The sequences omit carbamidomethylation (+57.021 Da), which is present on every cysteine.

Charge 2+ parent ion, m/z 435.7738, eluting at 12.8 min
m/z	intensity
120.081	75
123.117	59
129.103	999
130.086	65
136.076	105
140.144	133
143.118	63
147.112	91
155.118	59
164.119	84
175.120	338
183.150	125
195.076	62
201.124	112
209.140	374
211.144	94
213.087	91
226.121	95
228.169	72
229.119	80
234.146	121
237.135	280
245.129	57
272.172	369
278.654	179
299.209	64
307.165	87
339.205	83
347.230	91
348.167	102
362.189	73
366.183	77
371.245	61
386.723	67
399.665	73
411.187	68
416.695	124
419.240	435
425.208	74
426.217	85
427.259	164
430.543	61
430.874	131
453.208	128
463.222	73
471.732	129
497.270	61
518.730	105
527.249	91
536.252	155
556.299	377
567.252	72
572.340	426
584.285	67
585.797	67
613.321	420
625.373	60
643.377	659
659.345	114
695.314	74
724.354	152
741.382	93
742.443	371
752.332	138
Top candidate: KVAPQLSK
Match confidence: almost certain, 99%
Modifications: none | Calculated monoisotopic mass: 869.5335 Da | Precursor error: -0.5 ppm | Intensity explained: 34% | Bonds covered: 6 of 7 | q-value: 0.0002 | Measured neutral mass: 869.533 Da | Residues the ladder does not order: P4-Q5
Identified fragments:
y1	147.112
y2	234.146
y3	347.230
y5	572.340
y6	643.377
y7	742.443
b2	228.169
b3	299.209
y1-H2O	129.103
y1-NH3	130.086
y6-H2O	625.373
b2-NH3	211.144
precursor-NH3^2+	427.259
int. PQL	339.205

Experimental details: Digested with trypsin. Note that the data were acquired on LTQ Orbitrap Elite with HCD fragmentation.